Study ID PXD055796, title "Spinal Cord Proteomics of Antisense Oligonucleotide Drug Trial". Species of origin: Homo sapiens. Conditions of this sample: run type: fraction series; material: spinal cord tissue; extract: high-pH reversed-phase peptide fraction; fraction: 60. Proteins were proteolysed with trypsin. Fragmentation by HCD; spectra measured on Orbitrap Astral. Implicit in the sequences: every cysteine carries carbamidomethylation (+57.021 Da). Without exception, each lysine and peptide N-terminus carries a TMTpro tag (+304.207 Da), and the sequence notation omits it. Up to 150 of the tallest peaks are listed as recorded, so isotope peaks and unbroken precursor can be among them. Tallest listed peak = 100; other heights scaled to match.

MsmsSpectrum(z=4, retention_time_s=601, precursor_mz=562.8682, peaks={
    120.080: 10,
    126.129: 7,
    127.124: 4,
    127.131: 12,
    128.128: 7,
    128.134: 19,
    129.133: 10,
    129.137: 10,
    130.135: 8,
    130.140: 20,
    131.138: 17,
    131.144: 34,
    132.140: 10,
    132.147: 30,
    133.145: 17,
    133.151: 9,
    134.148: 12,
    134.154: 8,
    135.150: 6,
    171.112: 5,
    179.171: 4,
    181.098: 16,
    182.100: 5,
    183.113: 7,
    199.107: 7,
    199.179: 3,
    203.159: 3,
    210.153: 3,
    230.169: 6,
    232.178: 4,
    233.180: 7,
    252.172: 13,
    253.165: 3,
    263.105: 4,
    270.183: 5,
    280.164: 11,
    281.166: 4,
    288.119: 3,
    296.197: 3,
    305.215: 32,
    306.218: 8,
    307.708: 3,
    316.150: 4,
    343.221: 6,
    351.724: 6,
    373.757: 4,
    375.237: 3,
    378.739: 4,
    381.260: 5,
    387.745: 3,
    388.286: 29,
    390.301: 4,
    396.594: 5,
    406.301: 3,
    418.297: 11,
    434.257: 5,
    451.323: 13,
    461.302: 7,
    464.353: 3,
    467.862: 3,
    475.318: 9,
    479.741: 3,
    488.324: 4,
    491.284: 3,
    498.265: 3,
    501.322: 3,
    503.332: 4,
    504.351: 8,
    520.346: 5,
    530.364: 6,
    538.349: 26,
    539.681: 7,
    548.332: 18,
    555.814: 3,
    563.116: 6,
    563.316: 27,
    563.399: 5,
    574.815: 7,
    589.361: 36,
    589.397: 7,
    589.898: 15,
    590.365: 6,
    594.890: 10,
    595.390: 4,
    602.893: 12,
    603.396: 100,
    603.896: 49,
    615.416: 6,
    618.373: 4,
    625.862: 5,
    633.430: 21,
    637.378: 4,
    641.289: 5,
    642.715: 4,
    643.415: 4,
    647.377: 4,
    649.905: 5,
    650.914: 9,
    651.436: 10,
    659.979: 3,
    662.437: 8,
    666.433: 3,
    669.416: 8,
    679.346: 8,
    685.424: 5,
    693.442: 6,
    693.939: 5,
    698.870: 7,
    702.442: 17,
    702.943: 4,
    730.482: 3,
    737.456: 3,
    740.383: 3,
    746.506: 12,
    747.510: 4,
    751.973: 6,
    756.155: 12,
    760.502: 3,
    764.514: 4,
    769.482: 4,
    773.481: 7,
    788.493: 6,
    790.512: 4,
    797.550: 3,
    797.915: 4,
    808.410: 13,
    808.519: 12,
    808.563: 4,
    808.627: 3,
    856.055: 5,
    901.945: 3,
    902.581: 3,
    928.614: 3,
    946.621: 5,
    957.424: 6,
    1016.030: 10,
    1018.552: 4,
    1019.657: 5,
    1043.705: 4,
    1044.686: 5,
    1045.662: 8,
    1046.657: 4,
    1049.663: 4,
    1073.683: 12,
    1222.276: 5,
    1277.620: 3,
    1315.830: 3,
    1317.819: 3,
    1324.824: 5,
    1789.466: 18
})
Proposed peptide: LGNLAKPT(-h2o)VIISK (confidence 40%) or LGNLAKPTVIIS(-h2o)K (confidence 15%)
The fragments leave the site open.
Peak identities for the first candidate:
  451.323 y1+
  538.349 y2+
  651.436 y3+
  764.514 y4+
  946.621 y6+
  418.297 b1+
  475.318 b2+
  589.361 b3+
  702.442 b4+
  773.481 b5+
  603.396 b6++
  693.442 b8++
  856.055 b11++
  520.346 y2-H2O+
  633.430 y3-H2O+
  746.506 y4-H2O+
  373.757 y4-H2O++
  928.614 y6-H2O+
  685.424 b4-NH3+
  594.890 b6-NH3++
  643.415 b7-NH3++
  790.512 b10-H2O++
  390.301 a1+
  280.164 internal PT(-h2o)V
  296.197 internal T(-h2o)VI
  305.215 cleaved tag
  126.129 reporter ion
  127.124 reporter ion
  127.131 reporter ion
  128.128 reporter ion
  128.134 reporter ion
  129.133 reporter ion
  129.137 reporter ion
  130.135 reporter ion
  130.140 reporter ion
  131.138 reporter ion
  131.144 reporter ion
  132.140 reporter ion
  132.147 reporter ion
  133.145 reporter ion
  133.151 reporter ion
  134.148 reporter ion
  134.154 reporter ion
  135.150 reporter ion
  281.166 internal PT(-h2o)V isotope
  306.218 cleaved tag isotope
  590.365 b3+ isotope
  595.390 b6-NH3++ isotope
  603.896 b6++ isotope
  693.939 b8++ isotope
  747.510 y4-H2O+ isotope